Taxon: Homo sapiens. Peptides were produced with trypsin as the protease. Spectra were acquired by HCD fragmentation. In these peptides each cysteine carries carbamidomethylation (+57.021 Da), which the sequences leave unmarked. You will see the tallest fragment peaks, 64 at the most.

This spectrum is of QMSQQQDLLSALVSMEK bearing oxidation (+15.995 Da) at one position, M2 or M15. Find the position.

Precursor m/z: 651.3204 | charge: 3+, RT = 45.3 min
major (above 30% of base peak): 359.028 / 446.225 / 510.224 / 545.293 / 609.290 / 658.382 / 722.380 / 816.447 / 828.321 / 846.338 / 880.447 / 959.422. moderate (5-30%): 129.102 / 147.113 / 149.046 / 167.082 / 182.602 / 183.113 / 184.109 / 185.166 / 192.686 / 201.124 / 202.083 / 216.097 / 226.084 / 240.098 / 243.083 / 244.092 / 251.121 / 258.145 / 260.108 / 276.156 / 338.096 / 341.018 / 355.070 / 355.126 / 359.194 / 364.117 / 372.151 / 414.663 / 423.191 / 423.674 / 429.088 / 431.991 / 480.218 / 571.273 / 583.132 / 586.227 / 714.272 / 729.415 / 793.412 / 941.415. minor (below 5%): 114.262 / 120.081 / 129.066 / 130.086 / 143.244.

Answer: M15 (QMSQQQDLLSALVSM[+15.9949]EK). Agreement with y4 at 510.224, y5 at 609.290 and b7 at 846.338 is found for M15 but not for M2.

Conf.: high
Explained peaks:
  129.102 y1-18
  130.086 y1-17
  147.113 y1
  183.113 int LS-18
  201.124 int LS
  216.097 int SQ
  243.083 b2-17
  244.092 int QD
  258.145 y2-18
  260.108 b2
  276.156 y2
  359.194 y3-64
  364.117 int SM[+15.9949]E
  372.151 int QQD
  423.191 y3
  446.225 y4-64
  510.224 y4
  545.293 y10-17^2
  586.227 b5-17
  609.290 y5
  658.382 y6-64
  722.380 y6
  729.415 y7-64
  793.412 y7
  816.447 y8-64
  828.321 b7-18
  846.338 b7
  880.447 y8
  941.415 b8-18
  959.422 b8